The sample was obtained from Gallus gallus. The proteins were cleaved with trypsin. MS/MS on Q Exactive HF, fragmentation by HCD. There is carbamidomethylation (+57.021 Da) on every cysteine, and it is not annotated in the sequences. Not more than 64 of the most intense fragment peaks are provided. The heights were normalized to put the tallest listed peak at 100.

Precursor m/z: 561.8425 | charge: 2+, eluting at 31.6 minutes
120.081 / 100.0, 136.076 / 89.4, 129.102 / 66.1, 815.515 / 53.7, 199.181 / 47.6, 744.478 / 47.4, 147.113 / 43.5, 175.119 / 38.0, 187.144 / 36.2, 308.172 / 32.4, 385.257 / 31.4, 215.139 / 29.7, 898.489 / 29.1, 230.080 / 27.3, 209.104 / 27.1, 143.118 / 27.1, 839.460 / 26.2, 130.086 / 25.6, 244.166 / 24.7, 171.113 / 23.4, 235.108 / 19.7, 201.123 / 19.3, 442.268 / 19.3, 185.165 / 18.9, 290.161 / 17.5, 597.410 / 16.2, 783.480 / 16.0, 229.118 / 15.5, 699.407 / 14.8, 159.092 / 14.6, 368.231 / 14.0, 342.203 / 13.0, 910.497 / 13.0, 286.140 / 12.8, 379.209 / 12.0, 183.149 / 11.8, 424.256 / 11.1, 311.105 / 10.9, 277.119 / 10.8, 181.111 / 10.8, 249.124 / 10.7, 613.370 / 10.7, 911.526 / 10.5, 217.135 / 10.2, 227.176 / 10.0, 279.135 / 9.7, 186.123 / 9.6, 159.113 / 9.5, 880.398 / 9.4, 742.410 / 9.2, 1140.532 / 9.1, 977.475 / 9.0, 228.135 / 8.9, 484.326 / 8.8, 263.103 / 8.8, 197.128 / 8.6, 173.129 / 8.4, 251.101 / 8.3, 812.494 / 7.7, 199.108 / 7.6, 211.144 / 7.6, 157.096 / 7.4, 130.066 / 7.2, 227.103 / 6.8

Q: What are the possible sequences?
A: GLHAFIVPIR
P(correct): 99%

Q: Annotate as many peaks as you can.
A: imm F at 120.081, a2+ at 143.118, b2+ at 171.113, y1+ at 175.119, b3-H2O+ at 290.161, b3+ at 308.172, y3-NH3+ at 368.231, b4+ at 379.209, y3+ at 385.257, y4+ at 484.326, y5+ at 597.410, y6+ at 744.478, y7+ at 815.515

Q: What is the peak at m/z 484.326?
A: Ion y4+ is the peak at m/z 484.326: the last 4 residues (VPIR), charge 1+.

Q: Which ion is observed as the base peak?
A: m/z 120.081: imm F, the immonium ion of phenylalanine.

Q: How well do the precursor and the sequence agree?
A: We calculate m/z 561.8428, so the error is -0.4 ppm.